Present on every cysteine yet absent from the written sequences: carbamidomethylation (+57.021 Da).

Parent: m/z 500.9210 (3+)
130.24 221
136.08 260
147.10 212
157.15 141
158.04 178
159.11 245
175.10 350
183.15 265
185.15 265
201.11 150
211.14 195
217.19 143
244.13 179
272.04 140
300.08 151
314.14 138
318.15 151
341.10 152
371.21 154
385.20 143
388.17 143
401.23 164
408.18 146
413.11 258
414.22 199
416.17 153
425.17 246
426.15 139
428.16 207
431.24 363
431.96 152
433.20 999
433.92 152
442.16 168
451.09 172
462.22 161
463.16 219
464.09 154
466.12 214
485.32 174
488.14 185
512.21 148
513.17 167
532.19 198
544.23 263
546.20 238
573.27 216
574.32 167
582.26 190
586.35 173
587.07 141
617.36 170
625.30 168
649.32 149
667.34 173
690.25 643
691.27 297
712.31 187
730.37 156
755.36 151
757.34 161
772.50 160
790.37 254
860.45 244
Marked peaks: 690.25 y6, 431.24 y3, 175.10 y1, 691.27 y6 iso1, 185.15 b2, 544.23 b5, 860.45 y8, 546.20 y4, 712.31 b7, 385.20 a4, 314.14 b3
Top candidate: IAEVMPAVGSDQQR
Assignment confidence: confident, 99%
Chemical formula: C62H105N19O22S
Calculated monoisotopic mass: 1499.7402 Da
Matched intensity: 23%
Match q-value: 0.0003
Taxon: Trichodesmium erythraeum

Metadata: Sample: Trichodesmium erythraeum IMS101. The sample: strain: IMS101. Cleaved with trypsin. Instrument for these spectra: Orbitrap Fusion. MS2 resolution: low (0.5 m/z tolerance).